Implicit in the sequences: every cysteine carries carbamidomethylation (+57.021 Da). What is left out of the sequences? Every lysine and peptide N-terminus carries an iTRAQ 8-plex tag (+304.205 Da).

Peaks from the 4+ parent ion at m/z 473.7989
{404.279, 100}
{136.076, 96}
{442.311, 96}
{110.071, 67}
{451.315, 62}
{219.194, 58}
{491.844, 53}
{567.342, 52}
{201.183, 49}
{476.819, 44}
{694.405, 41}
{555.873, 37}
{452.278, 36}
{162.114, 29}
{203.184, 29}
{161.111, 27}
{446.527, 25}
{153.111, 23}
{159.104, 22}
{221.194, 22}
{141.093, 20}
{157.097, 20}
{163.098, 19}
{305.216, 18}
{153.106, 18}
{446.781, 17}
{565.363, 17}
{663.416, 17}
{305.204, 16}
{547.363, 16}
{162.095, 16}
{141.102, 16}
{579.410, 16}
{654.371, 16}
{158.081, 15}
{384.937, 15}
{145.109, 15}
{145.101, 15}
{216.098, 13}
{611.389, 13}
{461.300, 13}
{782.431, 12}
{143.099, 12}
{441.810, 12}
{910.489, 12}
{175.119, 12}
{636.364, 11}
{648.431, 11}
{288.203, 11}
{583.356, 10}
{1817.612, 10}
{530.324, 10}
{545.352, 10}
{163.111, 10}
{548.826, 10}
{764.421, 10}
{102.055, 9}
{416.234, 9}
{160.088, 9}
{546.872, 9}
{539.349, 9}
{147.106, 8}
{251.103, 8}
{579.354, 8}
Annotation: y1 +K at 451.315, y2++ +K at 442.311, y3++ +V at 491.844, y4++ +Q at 555.873, y6++ +SQ at 663.416, b1 +V at 404.279, b2 +Y at 567.342, b3 +S at 654.371, b4 +Q at 782.431, b5 +Q at 910.489, y4-NH3++ at 547.363, y5-NH3++ at 611.389, b3-H2O at 636.364, b4-H2O at 764.421, a2 at 539.349, imm. Y at 136.076, whole tag at 305.216
Likeliest peptide: VYSQQVKK - 99%
Modifications: only the fixed ones; Calculated mass: 1891.1659 Da; Precursor mass error: +0.3 ppm; Matched intensity: 41%; Precursor neutral mass: 1891.166 Da; Order taken from the database: none

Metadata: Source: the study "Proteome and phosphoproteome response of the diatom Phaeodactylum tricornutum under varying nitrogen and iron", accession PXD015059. This one is from Phaeodactylum tricornutum. The diatom Phaeodactylum tricornutum was grown under varying iron levels over a diel cycle, or under short-term nitrogen changes with different nitrogen sources. The proteome and phosphoproteome were profiled with iTRAQ labelling to find phosphorylation changes tied to nutrient status. Experimental condition: material: cells; fraction: fraction 1. Which instrument? LTQ Orbitrap Velos.